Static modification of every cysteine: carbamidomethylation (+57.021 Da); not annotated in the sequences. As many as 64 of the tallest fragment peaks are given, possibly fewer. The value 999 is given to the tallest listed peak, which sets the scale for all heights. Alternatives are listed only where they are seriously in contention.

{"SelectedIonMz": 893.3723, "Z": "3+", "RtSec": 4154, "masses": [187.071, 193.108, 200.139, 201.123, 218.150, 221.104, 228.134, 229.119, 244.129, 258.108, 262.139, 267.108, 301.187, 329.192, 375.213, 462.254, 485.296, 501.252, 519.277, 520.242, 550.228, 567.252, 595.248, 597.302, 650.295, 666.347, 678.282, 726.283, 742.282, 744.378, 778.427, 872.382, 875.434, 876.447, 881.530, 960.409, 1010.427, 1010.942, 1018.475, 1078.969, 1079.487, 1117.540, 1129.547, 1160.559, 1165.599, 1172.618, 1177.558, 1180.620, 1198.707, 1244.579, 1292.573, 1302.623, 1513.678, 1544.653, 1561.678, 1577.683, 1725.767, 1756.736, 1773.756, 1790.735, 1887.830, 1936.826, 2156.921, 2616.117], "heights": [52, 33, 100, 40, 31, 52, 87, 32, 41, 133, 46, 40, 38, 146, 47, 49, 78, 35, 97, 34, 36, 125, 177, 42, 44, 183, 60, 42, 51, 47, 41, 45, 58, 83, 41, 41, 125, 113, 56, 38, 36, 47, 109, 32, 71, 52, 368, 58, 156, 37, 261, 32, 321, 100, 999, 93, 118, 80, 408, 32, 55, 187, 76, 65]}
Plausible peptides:
1. ADAAEHM[Oxidation]YPDGPDDNGNMFERPGR 90%
Elemental formula: C110H160N34O41S2
Theoretical neutral mass: 2677.0922 Da
Precursor mass error: +1.1 ppm
Share of listed intensity explained: 54%
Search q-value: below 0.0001
Organism: Schistosoma mansoni
Precursor neutral mass: 2677.095 Da
Peak assignments:
ion	m/z
y3	329.192
y4	485.296
y10	1177.558
y11	1292.573
y14	1561.678
y16	1773.756
y17	1936.826
b2	187.071
b3	258.108
b6	595.248
b7	742.282
y5-NH3	597.302
y6-NH3	744.378
y14-NH3	1544.653
y16-NH3	1756.736
y17-NH3^2	960.409
y19-CH4SO	2156.921
b7-CH4SO	678.282
a6	567.252
int. EH	267.108

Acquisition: Biological source: Schistosoma mansoni. Sample details: material: male head; time: adult, 45 days after mouse infection; sex: male. The digest was prepared with trypsin.